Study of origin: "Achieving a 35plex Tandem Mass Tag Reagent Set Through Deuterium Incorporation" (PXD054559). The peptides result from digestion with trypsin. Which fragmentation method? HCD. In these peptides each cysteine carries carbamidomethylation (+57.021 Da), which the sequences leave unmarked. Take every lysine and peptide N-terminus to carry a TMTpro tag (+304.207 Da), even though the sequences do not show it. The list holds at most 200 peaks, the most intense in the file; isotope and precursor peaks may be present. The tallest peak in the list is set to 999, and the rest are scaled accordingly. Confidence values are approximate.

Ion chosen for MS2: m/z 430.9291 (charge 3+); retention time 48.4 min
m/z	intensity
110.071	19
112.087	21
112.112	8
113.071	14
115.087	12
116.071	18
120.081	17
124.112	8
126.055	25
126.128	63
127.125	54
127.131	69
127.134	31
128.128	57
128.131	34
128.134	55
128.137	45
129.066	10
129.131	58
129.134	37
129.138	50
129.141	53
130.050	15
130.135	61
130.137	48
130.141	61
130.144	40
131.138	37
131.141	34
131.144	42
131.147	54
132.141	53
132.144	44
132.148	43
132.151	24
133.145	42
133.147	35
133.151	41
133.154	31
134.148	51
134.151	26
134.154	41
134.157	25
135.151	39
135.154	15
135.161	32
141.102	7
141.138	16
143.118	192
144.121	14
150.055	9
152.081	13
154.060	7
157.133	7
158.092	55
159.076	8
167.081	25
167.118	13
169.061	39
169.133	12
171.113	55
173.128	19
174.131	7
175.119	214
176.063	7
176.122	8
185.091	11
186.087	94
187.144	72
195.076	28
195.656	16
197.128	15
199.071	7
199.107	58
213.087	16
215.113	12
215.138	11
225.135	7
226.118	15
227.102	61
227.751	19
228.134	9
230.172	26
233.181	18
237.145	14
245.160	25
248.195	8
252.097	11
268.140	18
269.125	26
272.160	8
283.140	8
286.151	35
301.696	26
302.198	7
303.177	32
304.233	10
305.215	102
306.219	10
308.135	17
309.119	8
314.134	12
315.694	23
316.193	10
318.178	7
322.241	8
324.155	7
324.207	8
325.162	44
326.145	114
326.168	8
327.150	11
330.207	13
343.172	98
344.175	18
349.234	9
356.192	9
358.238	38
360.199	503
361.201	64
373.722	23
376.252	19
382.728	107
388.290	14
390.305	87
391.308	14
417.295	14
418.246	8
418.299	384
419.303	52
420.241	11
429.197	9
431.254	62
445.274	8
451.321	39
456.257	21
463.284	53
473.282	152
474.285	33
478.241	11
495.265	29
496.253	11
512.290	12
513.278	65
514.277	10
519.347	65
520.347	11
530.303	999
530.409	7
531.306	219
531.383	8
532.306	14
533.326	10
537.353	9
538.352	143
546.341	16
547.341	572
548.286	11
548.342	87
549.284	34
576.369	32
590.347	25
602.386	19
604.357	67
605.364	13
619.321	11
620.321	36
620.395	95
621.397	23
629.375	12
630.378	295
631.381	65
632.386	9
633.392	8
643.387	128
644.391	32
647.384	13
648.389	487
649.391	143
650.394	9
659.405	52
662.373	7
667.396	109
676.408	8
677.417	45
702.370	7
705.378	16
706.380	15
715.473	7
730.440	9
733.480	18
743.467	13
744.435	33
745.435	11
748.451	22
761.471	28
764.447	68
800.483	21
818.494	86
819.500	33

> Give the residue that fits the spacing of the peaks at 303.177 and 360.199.
Taking the difference yields 57.022, in agreement with glycine (G), residue mass 57.021.

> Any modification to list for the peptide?
No, there is none to report.

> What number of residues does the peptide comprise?
Residue count: 9.

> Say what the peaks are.
112.09 R-NH3 immonium, 126.13 reporter, 127.13 reporter, 127.13 reporter, 127.13 reporter, 128.13 reporter, 128.13 reporter, 128.13 reporter, 128.14 reporter, 129.13 reporter, 129.13 reporter, 129.14 reporter, 129.14 reporter, 130.14 reporter, 130.14 reporter, 130.14 reporter, 130.14 reporter, 131.14 reporter, 131.14 reporter, 131.14 reporter, 131.15 reporter, 132.14 reporter, 132.14 reporter, 132.15 reporter, 132.15 reporter, 133.15 reporter, 133.15 reporter, 133.15 reporter, 133.15 reporter, 134.15 reporter, 134.15 reporter, 134.15 reporter, 134.16 reporter, 135.15 reporter, 135.15 reporter, 135.16 reporter, 143.12 LG-CO internal, 144.12 LG-CO internal isotope, 158.09 y1-NH3, 171.11 LG internal, 175.12 y1, 176.12 y1 isotope, 186.09 GQ internal, 187.14 TL-CO internal, 197.13 TL-H2O internal, 215.14 TL internal, 228.13 GIG internal, 237.15 y4^2, 272.16 TLG internal, 286.15 y2-NH3, 303.18 y2, 305.22 intact tag, 306.22 intact tag isotope, 343.17 y3-NH3, 344.18 y3-NH3 isotope, 356.19 GIGQ internal, 360.20 y3, 361.20 y3 isotope, 390.31 a1, 391.31 a1 isotope, 418.30 b1, 419.30 b1 isotope, 456.26 y4-NH3, 473.28 y4, 474.29 y4 isotope, 513.28 y5-NH3, 514.28 y5-NH3 isotope, 519.35 a2, 520.35 a2 isotope, 530.30 y5, 531.31 y5 isotope, 532.31 y5 2nd isotope, 547.34 b2, 548.34 b2 isotope, 620.40 a3, 621.40 a3 isotope, 630.38 b3-H2O, 631.38 b3-H2O isotope, 632.39 b3-H2O 2nd isotope, 643.39 y6, 644.39 y6 isotope, 648.39 b3, 649.39 b3 isotope, 650.39 b3 2nd isotope, 733.48 a4, 743.47 b4-H2O, 744.44 y7, 745.44 y7 isotope, 761.47 b4, 800.48 b5-H2O, 818.49 b5, 819.50 b5 isotope

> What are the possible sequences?
LETLGIGQR
Confidence: very high